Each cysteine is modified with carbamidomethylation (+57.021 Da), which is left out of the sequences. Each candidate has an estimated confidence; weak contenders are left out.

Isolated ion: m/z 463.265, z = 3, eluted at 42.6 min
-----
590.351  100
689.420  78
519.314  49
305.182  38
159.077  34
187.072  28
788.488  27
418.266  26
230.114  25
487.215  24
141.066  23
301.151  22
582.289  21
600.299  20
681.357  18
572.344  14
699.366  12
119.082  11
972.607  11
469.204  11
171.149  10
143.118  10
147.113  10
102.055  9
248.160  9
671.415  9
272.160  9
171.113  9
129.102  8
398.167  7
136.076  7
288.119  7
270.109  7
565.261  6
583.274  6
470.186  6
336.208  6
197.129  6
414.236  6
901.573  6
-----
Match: GETQALVVATLGTK (confident, 99%)
PTMs: none; Formula: C60H106N16O21; Share of listed intensity explained: 91%; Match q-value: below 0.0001; Observed mass: 1386.773 Da; Order not shown by the fragments: G1-E2
Peak labels:
- 590.351: y6
- 689.420: y7
- 519.314: y5
- 305.182: y3
- 159.077: a2
- 187.072: b2
- 788.488: y8
- 418.266: y4
- 230.114: TQ internal
- 487.215: b5
- 301.151: TQA internal
- 582.289: b6-H2O
- 600.299: b6
- 681.357: b7-H2O
- 572.344: y6-H2O
- 699.366: b7
- 972.607: y10
- 469.204: b5-H2O
- 143.118: VA-CO internal
- 147.113: y1
- 102.055: E immonium
- 248.160: y2
- 671.415: y7-H2O
- 272.160: VAT internal
- 171.113: VA internal
- 129.102: y1-H2O
- 398.167: b4-H2O
- 288.119: b3
- 270.109: b3-H2O
- 583.274: b6-NH3
- 470.186: b5-NH3
- 336.208: y7-H2O++
- 414.236: TQAL internal
- 901.573: y9

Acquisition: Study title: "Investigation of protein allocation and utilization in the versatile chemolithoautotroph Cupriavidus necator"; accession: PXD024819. Source species: Cupriavidus necator H16. Sample conditions: strain: H16 (DSM 428); genome: GCA_000009285.2; material: whole cells; setting: chemostat steady state; medium: minimal medium, ammonium limitation (fructose carbon source); dilution rate: 0.25 per hour. The enzyme used for digestion was trypsin. MS instrument: Q Exactive HF | fragmentation: HCD.